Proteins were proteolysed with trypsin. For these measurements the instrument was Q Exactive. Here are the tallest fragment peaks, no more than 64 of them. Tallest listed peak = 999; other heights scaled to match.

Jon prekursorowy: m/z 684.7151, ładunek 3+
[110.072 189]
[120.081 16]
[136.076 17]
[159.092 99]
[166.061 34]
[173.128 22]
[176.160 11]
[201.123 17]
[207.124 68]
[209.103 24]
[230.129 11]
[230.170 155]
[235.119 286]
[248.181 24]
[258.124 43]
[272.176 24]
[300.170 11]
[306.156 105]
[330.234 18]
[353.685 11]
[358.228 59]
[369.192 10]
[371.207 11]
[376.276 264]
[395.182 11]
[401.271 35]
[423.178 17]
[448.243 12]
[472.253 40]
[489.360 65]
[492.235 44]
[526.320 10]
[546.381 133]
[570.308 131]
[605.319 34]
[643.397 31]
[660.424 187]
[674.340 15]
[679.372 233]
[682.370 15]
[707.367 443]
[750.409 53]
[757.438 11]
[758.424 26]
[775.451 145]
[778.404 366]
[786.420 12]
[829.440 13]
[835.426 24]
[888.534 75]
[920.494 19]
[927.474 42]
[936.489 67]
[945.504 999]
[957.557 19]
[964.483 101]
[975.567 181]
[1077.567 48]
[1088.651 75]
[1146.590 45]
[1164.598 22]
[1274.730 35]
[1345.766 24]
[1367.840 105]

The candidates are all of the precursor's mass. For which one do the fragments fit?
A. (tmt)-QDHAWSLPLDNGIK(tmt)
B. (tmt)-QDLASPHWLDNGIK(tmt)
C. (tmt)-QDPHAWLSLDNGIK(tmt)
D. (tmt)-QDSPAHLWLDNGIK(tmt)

Option C. In terms of matched b and y ions, the counts are 8 for A, 8 for B, 17 for C and 8 for D.

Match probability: 0.99
Fragment ions: 707.367: b4, 778.404: b5, 235.119: int(PH), 376.276: y1, 679.372: a4, 110.072: imm(H), 660.424: y4, 975.567: y7, 230.170: cleaved tag, 775.451: y5, 546.381: y3, 570.308: b3, 306.156: int(PHA), 964.483: b6, 159.092: imm(W), 1088.651: y8, 888.534: y6, 207.124: int(PH-CO), 936.489: a6, 489.360: y2, 358.228: b1, 750.409: a5, 1077.567: b7, 1146.590: b8-H2O, 492.235: int(PHAW), 258.124: int(AW), 1274.730: y9, 605.319: int(PHAWL), 643.397: y4-NH3, 758.424: y5-NH3, 272.176: int(WL-CO), 1345.766: y10, 209.103: int(HA), 173.128: int(LS-CO), 1164.598: b8, 957.557: y7-H2O, 330.234: a1, 201.123: int(LS), 395.182: int(HAW), 371.207: int(AWL), 230.129: int(AW-CO), 300.170: int(WL), 757.438: y5-H2O